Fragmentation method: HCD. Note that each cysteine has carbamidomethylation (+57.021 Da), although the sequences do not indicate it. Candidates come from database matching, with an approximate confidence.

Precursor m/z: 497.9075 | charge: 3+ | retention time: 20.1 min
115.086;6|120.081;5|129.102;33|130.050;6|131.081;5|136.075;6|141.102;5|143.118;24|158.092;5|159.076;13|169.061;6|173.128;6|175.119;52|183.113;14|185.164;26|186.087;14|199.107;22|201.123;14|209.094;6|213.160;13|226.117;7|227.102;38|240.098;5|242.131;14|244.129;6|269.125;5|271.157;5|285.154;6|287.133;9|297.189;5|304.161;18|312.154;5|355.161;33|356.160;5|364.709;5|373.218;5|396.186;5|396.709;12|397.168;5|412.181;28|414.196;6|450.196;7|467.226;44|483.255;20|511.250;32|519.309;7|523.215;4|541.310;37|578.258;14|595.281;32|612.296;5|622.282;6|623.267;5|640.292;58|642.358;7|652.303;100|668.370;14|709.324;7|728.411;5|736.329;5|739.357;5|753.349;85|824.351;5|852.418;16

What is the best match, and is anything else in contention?
PEQGVEVTGQYER
ID confidence: 0.99

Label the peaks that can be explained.
y5 at 652.303, y6 at 753.349, b6 at 640.292, y1 at 175.119, y3 at 467.226, b2 at 227.102, b3 at 355.161, y4 at 595.281, b5 at 511.250, b4 at 412.181, a2 at 199.107, a5 at 483.255, y2 at 304.161, y7 at 852.418, VT internal at 201.123, QG internal at 186.087, VT-H2O internal at 183.113, y4-NH3 at 578.258, TG internal at 159.076, y2-NH3 at 287.133, y3-NH3 at 450.196, imm Y at 136.075, b6-H2O at 622.282, QGV internal at 285.154, EQGV internal at 414.196, VT-CO internal at 173.128, b2-H2O at 209.094, y1-NH3 at 158.092, b7 at 739.357, b6-NH3 at 623.267, a6 at 612.296, y6-NH3 at 736.329, TG-CO internal at 131.081

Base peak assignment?
The peak at m/z 652.303 comes from y5, that is, the last 5 residues (GQYER), charge 1+.